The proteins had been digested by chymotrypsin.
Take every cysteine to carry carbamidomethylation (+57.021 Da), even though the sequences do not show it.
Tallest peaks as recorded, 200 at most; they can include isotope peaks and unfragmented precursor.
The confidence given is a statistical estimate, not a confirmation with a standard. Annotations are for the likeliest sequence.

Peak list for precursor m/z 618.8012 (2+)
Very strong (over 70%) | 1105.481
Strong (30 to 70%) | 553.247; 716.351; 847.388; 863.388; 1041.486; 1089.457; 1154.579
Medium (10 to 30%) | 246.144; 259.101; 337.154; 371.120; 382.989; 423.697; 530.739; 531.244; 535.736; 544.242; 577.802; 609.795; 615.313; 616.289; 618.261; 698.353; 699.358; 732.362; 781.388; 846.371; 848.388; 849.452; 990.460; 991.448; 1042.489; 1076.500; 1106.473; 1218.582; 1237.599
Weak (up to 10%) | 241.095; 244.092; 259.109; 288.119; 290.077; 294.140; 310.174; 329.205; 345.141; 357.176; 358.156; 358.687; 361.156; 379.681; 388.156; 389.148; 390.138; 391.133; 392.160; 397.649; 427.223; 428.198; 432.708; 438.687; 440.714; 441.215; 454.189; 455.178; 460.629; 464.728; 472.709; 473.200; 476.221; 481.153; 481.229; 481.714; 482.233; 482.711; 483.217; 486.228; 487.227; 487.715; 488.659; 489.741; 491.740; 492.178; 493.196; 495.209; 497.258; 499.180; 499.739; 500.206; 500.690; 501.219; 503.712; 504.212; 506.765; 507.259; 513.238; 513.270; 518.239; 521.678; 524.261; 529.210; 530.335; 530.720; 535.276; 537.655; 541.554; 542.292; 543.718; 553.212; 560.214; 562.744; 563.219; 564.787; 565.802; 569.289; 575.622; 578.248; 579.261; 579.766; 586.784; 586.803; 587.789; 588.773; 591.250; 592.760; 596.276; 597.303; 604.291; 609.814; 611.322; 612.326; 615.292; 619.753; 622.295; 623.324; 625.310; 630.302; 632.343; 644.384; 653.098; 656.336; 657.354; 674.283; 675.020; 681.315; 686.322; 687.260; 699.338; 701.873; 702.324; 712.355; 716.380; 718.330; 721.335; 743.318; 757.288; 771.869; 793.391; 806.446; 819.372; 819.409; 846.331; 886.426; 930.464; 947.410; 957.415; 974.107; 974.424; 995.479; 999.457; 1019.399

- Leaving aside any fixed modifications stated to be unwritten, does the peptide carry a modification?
  Yes, the peptide bears oxidation on M8.

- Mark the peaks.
  y2+ 246.144
y5+ 622.295
y7+ 849.452
y8++ 489.741
b3+ 259.101
b6+ 615.313
b7+ 716.351
b7++ 358.687
b8+ 863.388
b9+ 991.448
b10+ 1105.481
b10++ 553.247
y3-NH3+ 357.176
y6-CH4SO+ 657.354
y8-NH3++ 481.229
b3-H2O+ 241.095
b4-NH3+ 371.120
b6-H2O+ 597.303
b7-H2O+ 698.353
b7-NH3+ 699.338
b8-NH3+ 846.371
b9-NH3+ 974.424
b9-NH3++ 487.715
b10-CH4SO+ 1041.486
b10-H2O++ 544.242
p-H2O++ 609.795
b7-H2O+ iso1 699.358
b10-CH4SO+ iso1 1042.489

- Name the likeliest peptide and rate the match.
  SGNEKVTM[+15.9949]QNL
Estimated confidence: confident, 99%

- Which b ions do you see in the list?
  b3, b6, b7, b8, b9 and b10.

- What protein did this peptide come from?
  Keratin, type I cytoskeletal 10 (KRT10, P13645, Homo sapiens), residues 143 to 153.